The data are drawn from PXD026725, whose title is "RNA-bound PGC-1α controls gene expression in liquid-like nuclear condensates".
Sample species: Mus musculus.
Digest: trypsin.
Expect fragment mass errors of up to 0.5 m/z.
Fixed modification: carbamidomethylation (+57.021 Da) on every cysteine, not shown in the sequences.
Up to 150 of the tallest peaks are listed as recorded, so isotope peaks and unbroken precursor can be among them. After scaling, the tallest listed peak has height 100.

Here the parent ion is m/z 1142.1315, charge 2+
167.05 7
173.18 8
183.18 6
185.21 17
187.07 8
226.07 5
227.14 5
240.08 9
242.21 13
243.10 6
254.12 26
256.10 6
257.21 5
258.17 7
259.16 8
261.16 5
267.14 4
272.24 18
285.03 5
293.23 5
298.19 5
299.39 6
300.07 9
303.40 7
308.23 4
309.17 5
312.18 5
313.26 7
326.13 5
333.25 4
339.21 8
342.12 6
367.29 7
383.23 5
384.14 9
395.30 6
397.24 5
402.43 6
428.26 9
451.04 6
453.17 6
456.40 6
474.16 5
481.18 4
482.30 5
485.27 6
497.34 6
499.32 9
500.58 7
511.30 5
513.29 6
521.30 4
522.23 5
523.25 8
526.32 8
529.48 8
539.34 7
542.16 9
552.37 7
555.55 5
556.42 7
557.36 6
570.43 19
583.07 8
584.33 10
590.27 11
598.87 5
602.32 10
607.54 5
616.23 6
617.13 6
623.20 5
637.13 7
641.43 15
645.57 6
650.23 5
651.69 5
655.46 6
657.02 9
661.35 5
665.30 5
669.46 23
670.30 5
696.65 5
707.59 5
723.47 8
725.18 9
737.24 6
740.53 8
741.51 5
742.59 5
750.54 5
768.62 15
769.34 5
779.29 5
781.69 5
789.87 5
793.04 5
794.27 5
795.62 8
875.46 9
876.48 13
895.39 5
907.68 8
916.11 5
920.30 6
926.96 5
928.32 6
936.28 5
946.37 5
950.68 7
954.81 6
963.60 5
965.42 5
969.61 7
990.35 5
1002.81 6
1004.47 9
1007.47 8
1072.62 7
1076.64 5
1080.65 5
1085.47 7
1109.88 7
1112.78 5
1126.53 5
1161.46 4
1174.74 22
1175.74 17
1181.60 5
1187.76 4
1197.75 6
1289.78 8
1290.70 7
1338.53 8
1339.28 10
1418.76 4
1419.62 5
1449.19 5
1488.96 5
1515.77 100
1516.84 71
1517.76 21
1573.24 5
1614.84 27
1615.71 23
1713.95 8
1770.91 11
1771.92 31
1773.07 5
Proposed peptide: LASLKGVVPEDAVETLAGSLGTR
ID confidence: 0.99
Formula: C99H171N27O34
Calculated monoisotopic mass: 2282.2482 Da
Precursor error: +0.1 ppm
Bonds covered: 14 of 22
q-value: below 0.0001
From protein: Calpastatin (Cast, P51125)
Precursor neutral mass: 2282.248 Da
Residues whose order the peaks leave open: L1-A2, L4-K5, A12-V13, T15-L16, G18-L20, G21-R23
Peak annotations: 185.21 [b2] | 254.12 [b3-H2O] | 258.17 [y2-H2O] | 259.16 [y2-NH3] | 272.24 [b3] | 333.25 [y3] | 367.29 [b4-H2O] | 428.26 [y4-H2O] | 513.29 [b5] | 570.43 [b6] | 590.27 [y6] | 641.43 [a7] | 661.35 [y7] | 669.46 [b7] | 670.30 [b7 M+1] | 740.53 [a8] | 750.54 [b8-H2O] | 768.62 [b8] | 875.46 [y9] | 1004.47 [y10] | 1174.74 [y12] | 1175.74 [y12 M+1] | 1289.78 [y13] | 1290.70 [y13 M+1] | 1418.76 [y14] | 1515.77 [y15] | 1516.84 [y15 M+1] | 1614.84 [y16] | 1615.71 [y16 M+1] | 1713.95 [y17] | 1770.91 [y18]